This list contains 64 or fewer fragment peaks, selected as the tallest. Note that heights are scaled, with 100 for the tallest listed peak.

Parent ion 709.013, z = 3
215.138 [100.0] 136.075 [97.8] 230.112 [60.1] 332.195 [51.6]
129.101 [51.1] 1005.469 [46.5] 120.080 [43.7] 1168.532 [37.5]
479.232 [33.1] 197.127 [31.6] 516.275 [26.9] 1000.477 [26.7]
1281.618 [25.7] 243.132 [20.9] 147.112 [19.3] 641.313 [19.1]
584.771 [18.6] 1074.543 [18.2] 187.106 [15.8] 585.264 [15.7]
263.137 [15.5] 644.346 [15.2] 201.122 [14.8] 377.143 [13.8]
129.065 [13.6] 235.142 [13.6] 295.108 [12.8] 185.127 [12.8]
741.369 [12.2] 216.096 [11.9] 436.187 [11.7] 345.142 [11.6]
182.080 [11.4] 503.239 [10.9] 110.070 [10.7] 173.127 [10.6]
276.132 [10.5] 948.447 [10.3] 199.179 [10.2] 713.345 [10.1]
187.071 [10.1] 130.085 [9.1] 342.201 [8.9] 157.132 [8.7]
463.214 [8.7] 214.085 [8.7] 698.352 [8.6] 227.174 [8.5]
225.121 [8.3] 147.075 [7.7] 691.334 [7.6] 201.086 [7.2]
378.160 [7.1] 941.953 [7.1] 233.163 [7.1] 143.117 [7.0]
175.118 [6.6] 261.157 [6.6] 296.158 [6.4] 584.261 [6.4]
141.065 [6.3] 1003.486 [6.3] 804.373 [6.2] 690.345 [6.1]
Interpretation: EIADNTSILYGGSC[Carbamidomethyl]KPSNAK
Estimated confidence: probable, 90%
Modified residues: carbamidomethylation on C14
Formula: C89H145N25O33S
Calculated mass: 2124.0157 Da
Backbone bonds with an ion: 8 of 19
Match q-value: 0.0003
Neutral mass: 2124.017 Da
Fragment annotation:
129.101  y1-H2O
130.085  y1-NH3
136.075  Imm-Y
147.112  y1
157.132  int(IA-CO)
185.127  int(IA)
187.071  int(AD)
199.179  int(IL-CO)
201.122  y2-NH3
215.138  a2
216.096  int(NT)
225.121  b2-H2O
227.174  int(IL)
243.132  b2
296.158  b3-H2O
503.239  y10++
516.275  y5
584.771  y11++
641.313  y12++
741.369  y14++
941.953  y18++
948.447  y9
1005.469  y10
1168.532  y11
1281.618  y12

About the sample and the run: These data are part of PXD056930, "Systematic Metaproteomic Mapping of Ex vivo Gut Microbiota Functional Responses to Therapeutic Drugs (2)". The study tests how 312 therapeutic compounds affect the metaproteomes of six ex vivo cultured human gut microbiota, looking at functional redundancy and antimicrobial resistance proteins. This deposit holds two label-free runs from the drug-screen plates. Conditions of this sample: organism: human gut metagenome; material: feces (ex vivo cultured gut microbiota). The proteins had been digested by trypsin. Acquired on Orbitrap Exploris 480 with HCD.